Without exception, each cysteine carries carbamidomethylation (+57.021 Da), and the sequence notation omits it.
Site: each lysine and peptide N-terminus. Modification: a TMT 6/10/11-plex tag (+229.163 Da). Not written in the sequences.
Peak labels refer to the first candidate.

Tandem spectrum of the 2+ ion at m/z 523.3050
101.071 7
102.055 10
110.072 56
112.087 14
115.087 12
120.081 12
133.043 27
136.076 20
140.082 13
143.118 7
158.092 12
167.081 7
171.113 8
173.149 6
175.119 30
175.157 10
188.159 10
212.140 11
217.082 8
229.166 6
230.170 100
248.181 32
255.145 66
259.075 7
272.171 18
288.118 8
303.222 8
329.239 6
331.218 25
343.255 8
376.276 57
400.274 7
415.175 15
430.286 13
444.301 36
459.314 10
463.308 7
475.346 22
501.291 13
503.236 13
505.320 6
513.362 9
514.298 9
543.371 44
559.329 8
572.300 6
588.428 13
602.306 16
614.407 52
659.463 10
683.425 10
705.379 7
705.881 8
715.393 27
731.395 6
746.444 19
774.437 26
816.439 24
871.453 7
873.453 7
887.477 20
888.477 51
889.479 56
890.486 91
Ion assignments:
| m/z | ion |
|---|---|
| 112.087 | imm(R-17) |
| 133.043 | imm(C(cam)) |
| 158.092 | y1-17 |
| 175.119 | y1 |
| 230.170 | intact tag |
| 255.145 | y2-17 |
| 272.171 | y2 |
| 303.222 | a1 |
| 331.218 | b1 |
| 415.175 | y3-17 |
| 444.301 | b2 |
| 503.236 | y4 |
| 514.298 | parent-18(2+) |
| 543.371 | b3 |
| 602.306 | y5 |
| 614.407 | b4 |
| 715.393 | y6 |
| 746.444 | a5 |
| 774.437 | b5 |
Putative peptide: TLVACPR
Est. probability: 99%
Formula: C42[13C]4H81N12[15N]O12S | Precursor error: +0.1 ppm | Bonds covered: 6 of 6 | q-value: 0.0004 | Protein match: Ovoinhibitor (SPINK5, P10184) | Protein's organism: Gallus gallus

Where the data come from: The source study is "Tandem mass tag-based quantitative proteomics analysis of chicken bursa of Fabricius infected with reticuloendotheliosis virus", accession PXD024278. Sample source (organism): Gallus gallus. Proteins were digested with trypsin. Peptides were fragmented with HCD and the spectra were recorded on Q Exactive Plus.